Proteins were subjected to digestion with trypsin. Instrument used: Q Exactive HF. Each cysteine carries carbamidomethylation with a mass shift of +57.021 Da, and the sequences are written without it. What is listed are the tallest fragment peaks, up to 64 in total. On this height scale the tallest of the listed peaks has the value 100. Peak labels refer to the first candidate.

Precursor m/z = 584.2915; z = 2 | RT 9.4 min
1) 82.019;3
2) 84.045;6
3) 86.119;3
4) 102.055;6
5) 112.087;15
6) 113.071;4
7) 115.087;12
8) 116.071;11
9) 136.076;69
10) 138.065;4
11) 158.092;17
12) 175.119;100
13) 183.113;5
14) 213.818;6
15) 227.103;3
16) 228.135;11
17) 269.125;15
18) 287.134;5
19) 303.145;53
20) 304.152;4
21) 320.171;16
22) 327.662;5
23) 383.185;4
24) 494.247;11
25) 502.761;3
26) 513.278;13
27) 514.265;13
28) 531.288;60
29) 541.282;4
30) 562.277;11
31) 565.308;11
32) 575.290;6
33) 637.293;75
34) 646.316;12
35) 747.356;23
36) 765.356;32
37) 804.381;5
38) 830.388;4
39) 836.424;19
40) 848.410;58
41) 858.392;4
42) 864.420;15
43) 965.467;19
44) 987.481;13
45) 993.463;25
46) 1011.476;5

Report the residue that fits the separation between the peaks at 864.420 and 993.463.
The gap is 129.043, which matches glutamate (E), residue mass 129.043.

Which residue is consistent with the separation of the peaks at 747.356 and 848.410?
A residue mass of 101.048, that of threonine (T), matches the observed gap of 101.054.

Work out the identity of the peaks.
175.119 [y1], 531.288 [y4], 646.316 [y5], 747.356 [y6], 848.410 [y7], 502.761 [y8^2], 320.171 [b2], 637.293 [b5], 765.356 [b6], 864.420 [b7], 993.463 [b8], 158.092 [y1-17], 287.134 [y2-17], 513.278 [y4-18], 514.265 [y4-17], 987.481 [y8-17], 494.247 [y8-17^2], 303.145 [b2-17], 836.424 [a7], 965.467 [a8], 575.290 [parent-18^2], 228.135 [internal QV], 84.045 [Imm-E-18], 102.055 [Imm-E], 112.087 [Imm-R-17], 136.076 [Imm-Y]

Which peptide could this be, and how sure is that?
YRTTDQVER - confident, 99%

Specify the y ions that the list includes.
y1, y4, y5, y6, y7 and y8.

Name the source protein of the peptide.
Elongation factor P (efp, A0A1I7NWB9, Hyphomicrobium facile), residues 65 to 73; number of other genes with the same peptide: 1.

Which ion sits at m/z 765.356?
The annotation at m/z 765.356 is b6, which stands for the first 6 residues (YRTTDQ), charge 1+.